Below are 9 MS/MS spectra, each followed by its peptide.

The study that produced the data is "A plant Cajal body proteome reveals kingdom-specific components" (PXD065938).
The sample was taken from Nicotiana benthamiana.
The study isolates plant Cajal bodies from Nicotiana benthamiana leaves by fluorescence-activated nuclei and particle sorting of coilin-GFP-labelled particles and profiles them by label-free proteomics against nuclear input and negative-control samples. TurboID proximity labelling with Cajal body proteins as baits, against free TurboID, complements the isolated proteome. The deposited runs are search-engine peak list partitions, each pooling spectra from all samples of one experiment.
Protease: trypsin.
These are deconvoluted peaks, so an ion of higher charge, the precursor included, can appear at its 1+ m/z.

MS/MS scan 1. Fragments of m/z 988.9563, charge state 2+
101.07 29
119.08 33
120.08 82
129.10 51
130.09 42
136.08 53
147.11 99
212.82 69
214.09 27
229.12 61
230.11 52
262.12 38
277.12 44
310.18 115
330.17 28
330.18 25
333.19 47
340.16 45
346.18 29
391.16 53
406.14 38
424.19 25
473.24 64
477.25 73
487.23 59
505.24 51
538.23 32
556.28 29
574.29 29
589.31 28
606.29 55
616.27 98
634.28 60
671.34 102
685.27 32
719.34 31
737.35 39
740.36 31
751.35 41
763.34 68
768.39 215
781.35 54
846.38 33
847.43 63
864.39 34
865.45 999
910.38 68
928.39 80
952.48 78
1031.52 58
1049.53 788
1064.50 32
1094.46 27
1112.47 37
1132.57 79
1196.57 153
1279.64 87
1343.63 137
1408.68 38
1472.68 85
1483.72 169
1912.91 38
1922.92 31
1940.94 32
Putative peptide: SGVGGFEFM[+15.9949]PSPPPTYYK
Reliability: 99%
Intensity explained: 82%
Fragment annotation: 120.08 -> Imm-F, 129.10 -> y1-H2O, 130.09 -> y1-NH3, 136.08 -> Imm-Y, 147.11 -> y1, 262.12 -> internal GGF, 277.12 -> internal FE, 310.18 -> y2, 340.16 -> b5-H2O, 391.16 -> internal GGFE, 424.19 -> internal FEF, 473.24 -> y3, 477.25 -> a6, 487.23 -> b6-H2O, 505.24 -> b6, 556.28 -> y4-H2O, 574.29 -> y4, 606.29 -> a7, 616.27 -> b7-H2O, 634.28 -> b7, 671.34 -> y5, 719.34 -> internal PPPTYY, 763.34 -> b8-H2O, 768.39 -> y6, 781.35 -> b8, 847.43 -> y7-H2O, 864.39 -> b9-CH4SO, 865.45 -> y7, 910.38 -> b9-H2O, 928.39 -> b9, 952.48 -> y8, 1031.52 -> y9-H2O, 1049.53 -> y9, 1094.46 -> b11-H2O, 1112.47 -> b11, 1132.57 -> y10-CH4SO, 1196.57 -> y10, 1279.64 -> y11-CH4SO, 1343.63 -> y11, 1408.68 -> y12-CH4SO, 1472.68 -> y12

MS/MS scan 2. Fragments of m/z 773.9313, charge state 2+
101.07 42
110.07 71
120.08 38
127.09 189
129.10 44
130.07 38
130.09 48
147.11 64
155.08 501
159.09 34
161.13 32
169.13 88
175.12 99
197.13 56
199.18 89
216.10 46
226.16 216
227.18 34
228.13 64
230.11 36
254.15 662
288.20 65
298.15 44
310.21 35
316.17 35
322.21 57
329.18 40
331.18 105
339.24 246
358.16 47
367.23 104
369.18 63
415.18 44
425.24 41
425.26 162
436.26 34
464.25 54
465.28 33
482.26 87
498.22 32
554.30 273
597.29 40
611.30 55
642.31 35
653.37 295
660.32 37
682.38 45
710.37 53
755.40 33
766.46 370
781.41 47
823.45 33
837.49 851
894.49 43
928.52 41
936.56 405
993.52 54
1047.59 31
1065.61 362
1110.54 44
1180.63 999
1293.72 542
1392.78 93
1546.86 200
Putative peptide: GPVIDEVALVEHLR
Reliability: 99%
Intensity explained: 84%
Fragment annotation: 110.07 -> Imm-H, 127.09 -> a2, 155.08 -> b2, 169.13 -> internal PV-CO, 175.12 -> y1, 197.13 -> internal PV, 226.16 -> a3, 254.15 -> b3, 288.20 -> y2, 310.21 -> internal PVI, 339.24 -> a4, 358.16 -> internal IDE, 367.23 -> b4, 415.18 -> internal DEVA, 425.24 -> internal PVID, 425.26 -> y3, 464.25 -> b5-H2O, 482.26 -> b5, 554.30 -> y4, 611.30 -> b6, 653.37 -> y5, 682.38 -> a7, 710.37 -> b7, 766.46 -> y6, 781.41 -> b8, 837.49 -> y7, 894.49 -> b9, 936.56 -> y8, 1047.59 -> y9-H2O, 1065.61 -> y9, 1180.63 -> y10, 1293.72 -> y11, 1392.78 -> y12, 1546.86 -> precursor

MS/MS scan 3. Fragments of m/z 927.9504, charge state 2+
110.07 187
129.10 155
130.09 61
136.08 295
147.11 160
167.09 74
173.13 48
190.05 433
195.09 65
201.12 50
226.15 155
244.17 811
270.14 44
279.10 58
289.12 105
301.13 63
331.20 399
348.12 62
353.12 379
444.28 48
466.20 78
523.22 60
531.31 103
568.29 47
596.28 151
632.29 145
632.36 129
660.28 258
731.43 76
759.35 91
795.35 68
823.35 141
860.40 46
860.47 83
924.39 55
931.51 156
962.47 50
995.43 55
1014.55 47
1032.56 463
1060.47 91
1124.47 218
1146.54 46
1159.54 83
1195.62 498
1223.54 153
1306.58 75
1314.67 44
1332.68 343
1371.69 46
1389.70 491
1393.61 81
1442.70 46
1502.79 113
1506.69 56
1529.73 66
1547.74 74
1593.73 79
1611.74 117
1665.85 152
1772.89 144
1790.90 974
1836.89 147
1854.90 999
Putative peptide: [+42.0106]-M[+15.9949]YLGHYTAEVTSLSPK
Reliability: 99%
Intensity explained: 85%
Fragment annotation: 110.07 -> Imm-H, 129.10 -> y1-H2O, 130.09 -> y1-NH3, 136.08 -> Imm-Y, 147.11 -> y1, 167.09 -> internal GH-CO, 173.13 -> internal VT-CO, 190.05 -> b1, 195.09 -> internal GH, 201.12 -> internal VT, 226.15 -> y2-H2O, 244.17 -> y2, 289.12 -> b2-CH4SO, 301.13 -> internal HY, 331.20 -> y3, 353.12 -> b2, 444.28 -> y4, 466.20 -> b3, 523.22 -> b4, 531.31 -> y5, 596.28 -> b5-CH4SO, 632.29 -> a5, 632.36 -> y6, 660.28 -> b5, 731.43 -> y7, 759.35 -> b6-CH4SO, 795.35 -> a6, 823.35 -> b6, 860.40 -> b7-CH4SO, 860.47 -> y8, 924.39 -> b7, 931.51 -> y9, 995.43 -> b8, 1014.55 -> y10-H2O, 1032.56 -> y10, 1060.47 -> b9-CH4SO, 1124.47 -> b9, 1159.54 -> b10-CH4SO, 1195.62 -> y11, 1223.54 -> b10, 1306.58 -> b11-H2O, 1314.67 -> y12-H2O, 1332.68 -> y12, 1371.69 -> y13-H2O, 1389.70 -> y13, 1393.61 -> b12-H2O, 1502.79 -> y14, 1506.69 -> b13-H2O, 1547.74 -> b14-CH4SO, 1593.73 -> b14-H2O, 1611.74 -> b14, 1665.85 -> y15, 1854.90 -> precursor

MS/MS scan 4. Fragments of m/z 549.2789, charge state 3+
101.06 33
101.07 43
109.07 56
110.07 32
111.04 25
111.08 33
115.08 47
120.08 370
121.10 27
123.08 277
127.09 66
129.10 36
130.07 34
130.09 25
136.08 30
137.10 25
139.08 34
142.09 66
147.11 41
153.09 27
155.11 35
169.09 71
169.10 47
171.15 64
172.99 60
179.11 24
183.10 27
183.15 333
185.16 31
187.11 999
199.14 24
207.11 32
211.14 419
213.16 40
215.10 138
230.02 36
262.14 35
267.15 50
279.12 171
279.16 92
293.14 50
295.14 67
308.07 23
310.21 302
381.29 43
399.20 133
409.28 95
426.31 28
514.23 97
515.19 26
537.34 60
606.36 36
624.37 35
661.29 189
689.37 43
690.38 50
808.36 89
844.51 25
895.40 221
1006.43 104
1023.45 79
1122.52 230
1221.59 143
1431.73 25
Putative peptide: DVPLVVQSFFDHDK
Reliability: 99%
Intensity explained: 73%
Fragment annotation: 101.07 -> Imm-Q, 110.07 -> Imm-H, 120.08 -> Imm-F, 129.10 -> y1-H2O, 130.09 -> y1-NH3, 147.11 -> y1, 171.15 -> internal VV-CO, 183.15 -> internal PL-CO, 185.16 -> internal LV-CO, 187.11 -> a2, 199.14 -> internal VV, 211.14 -> internal PL, 213.16 -> internal LV, 215.10 -> b2, 262.14 -> y2, 267.15 -> internal FF-CO, 295.14 -> internal FF, 310.21 -> internal VPL, 399.20 -> y3, 409.28 -> internal VPLV, 514.23 -> y4, 515.19 -> internal FDHD, 537.34 -> internal PLVVQ, 624.37 -> internal PLVVQS, 661.29 -> y5, 808.36 -> y6, 895.40 -> y7, 1006.43 -> y8-NH3, 1023.45 -> y8, 1122.52 -> y9, 1221.59 -> y10, 1431.73 -> y12

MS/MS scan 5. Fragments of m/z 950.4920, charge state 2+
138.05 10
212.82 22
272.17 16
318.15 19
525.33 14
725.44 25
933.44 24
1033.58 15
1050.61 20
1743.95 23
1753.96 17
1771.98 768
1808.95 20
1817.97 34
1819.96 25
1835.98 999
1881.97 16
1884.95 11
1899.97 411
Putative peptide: AM[+15.9949]VLSGQM[+15.9949]PVESLPRPR
Reliability: 90%
Intensity explained: 21%
Fragment annotation: 272.17 -> y2, 318.15 -> b3, 525.33 -> y4, 725.44 -> y6, 1033.58 -> y9-NH3, 1050.61 -> y9, 1899.97 -> precursor

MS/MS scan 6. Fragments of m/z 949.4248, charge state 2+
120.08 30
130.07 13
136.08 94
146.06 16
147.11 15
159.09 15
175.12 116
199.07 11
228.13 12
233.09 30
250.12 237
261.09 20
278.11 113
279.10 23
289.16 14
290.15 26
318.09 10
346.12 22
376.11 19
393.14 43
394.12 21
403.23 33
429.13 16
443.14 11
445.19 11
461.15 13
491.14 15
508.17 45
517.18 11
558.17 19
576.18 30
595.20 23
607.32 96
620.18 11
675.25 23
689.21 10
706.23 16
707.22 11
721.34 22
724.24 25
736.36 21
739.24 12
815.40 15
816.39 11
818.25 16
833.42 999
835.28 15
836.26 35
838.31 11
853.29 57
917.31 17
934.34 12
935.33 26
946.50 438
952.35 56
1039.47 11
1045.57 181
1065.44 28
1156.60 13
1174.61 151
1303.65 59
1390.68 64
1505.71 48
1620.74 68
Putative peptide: NYDDSEEVLPEGFLDR
Reliability: 99%
Intensity explained: 91%
Fragment annotation: 120.08 -> Imm-F, 136.08 -> Imm-Y, 175.12 -> y1, 250.12 -> a2, 261.09 -> b2-NH3, 278.11 -> b2, 279.10 -> internal YD, 290.15 -> y2, 318.09 -> internal DDS, 346.12 -> internal SEE, 376.11 -> b3-NH3, 393.14 -> b3, 394.12 -> internal YDD, 403.23 -> y3, 445.19 -> internal SEEV, 461.15 -> internal DSEE, 491.14 -> b4-NH3, 508.17 -> b4, 595.20 -> b5, 607.32 -> y5, 706.23 -> b6-H2O, 707.22 -> b6-NH3, 724.24 -> b6, 736.36 -> y6, 815.40 -> y7-H2O, 816.39 -> y7-NH3, 833.42 -> y7, 835.28 -> b7-H2O, 836.26 -> b7-NH3, 853.29 -> b7, 934.34 -> b8-H2O, 935.33 -> b8-NH3, 946.50 -> y8, 952.35 -> b8, 1045.57 -> y9, 1065.44 -> b9, 1156.60 -> y10-H2O, 1174.61 -> y10, 1303.65 -> y11, 1390.68 -> y12, 1505.71 -> y13, 1620.74 -> y14

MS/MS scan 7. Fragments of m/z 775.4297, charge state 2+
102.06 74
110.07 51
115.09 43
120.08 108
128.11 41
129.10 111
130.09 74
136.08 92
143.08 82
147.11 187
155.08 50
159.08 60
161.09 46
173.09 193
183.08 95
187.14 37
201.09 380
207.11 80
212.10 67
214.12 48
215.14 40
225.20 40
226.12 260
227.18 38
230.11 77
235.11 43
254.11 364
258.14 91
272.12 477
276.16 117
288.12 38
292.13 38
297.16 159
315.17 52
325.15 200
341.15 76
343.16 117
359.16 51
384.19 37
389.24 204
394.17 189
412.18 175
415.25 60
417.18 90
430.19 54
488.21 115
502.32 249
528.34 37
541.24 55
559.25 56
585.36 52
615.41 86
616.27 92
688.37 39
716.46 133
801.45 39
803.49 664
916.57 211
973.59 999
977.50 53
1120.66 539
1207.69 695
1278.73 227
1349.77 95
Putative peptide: EAAASFGISTILLEK
Reliability: 99%
Intensity explained: 83%
Fragment annotation: 102.06 -> a1, 115.09 -> internal AA-CO, 120.08 -> Imm-F, 129.10 -> y1-H2O, 130.09 -> y1-NH3, 143.08 -> internal AA, 147.11 -> y1, 159.08 -> internal AS, 173.09 -> a2, 183.08 -> b2-H2O, 187.14 -> internal TI-CO, 201.09 -> b2, 207.11 -> internal SF-CO, 212.10 -> internal AAS-H2O, 214.12 -> internal AAA, 215.14 -> internal TI, 227.18 -> internal IL, 230.11 -> internal AAS, 235.11 -> internal SF, 254.11 -> b3-H2O, 258.14 -> y2-H2O, 272.12 -> b3, 276.16 -> y2, 292.13 -> internal SFG, 315.17 -> a4, 325.15 -> b4-H2O, 343.16 -> b4, 389.24 -> y3, 412.18 -> b5-H2O, 415.25 -> internal ISTI, 430.19 -> b5, 502.32 -> y4, 559.25 -> b6-H2O, 615.41 -> y5, 616.27 -> b7-H2O, 716.46 -> y6, 803.49 -> y7, 916.57 -> y8, 973.59 -> y9, 1120.66 -> y10, 1207.69 -> y11, 1278.73 -> y12, 1349.77 -> y13

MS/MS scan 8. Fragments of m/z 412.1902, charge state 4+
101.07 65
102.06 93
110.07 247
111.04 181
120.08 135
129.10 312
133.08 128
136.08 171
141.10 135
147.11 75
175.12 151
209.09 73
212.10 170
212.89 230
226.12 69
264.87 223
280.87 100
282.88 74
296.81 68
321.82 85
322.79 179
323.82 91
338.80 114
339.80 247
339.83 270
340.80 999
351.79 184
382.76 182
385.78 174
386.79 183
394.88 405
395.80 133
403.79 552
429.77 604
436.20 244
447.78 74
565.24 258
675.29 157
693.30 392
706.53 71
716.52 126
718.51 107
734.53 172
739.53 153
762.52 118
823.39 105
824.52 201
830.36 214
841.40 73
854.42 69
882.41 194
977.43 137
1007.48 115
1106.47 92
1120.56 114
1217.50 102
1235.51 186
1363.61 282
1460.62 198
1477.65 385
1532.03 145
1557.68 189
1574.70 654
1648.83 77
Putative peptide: APNKEEFHQETC[+57.0215]R
Reliability: 99%
Intensity explained: 35%
Fragment annotation: 101.07 -> Imm-Q, 102.06 -> Imm-E, 110.07 -> Imm-H, 120.08 -> Imm-F, 141.10 -> a2, 175.12 -> y1, 436.20 -> y3, 565.24 -> y4, 675.29 -> y5-H2O, 693.30 -> y5, 830.36 -> y6, 977.43 -> y7, 1106.47 -> y8, 1217.50 -> y9-H2O, 1235.51 -> y9, 1363.61 -> y10, 1460.62 -> y11-NH3, 1477.65 -> y11, 1557.68 -> y12-NH3, 1574.70 -> y12

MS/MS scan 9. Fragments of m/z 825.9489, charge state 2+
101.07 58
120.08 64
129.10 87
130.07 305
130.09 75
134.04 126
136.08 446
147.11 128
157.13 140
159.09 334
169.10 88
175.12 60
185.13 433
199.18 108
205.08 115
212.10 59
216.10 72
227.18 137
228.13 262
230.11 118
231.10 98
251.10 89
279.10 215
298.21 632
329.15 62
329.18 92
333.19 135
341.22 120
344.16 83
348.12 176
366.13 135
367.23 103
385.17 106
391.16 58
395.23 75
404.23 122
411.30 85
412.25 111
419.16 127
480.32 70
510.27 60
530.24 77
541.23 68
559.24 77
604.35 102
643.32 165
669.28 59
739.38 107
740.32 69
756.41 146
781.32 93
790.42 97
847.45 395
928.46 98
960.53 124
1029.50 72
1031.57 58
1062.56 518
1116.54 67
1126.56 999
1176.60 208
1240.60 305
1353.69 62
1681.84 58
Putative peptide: AILLNPTSAIM[+15.9949]YATR
Reliability: 99%
Intensity explained: 43%
Fragment annotation: 136.08 -> Imm-Y, 157.13 -> a2, 175.12 -> y1, 185.13 -> b2, 298.21 -> b3, 341.22 -> internal LLN, 411.30 -> b4, 510.27 -> y4, 790.42 -> y14^2+, 928.46 -> y8, 1029.50 -> y9, 1062.56 -> y10-CH4SO, 1126.56 -> y10, 1176.60 -> y11-CH4SO, 1240.60 -> y11, 1353.69 -> y12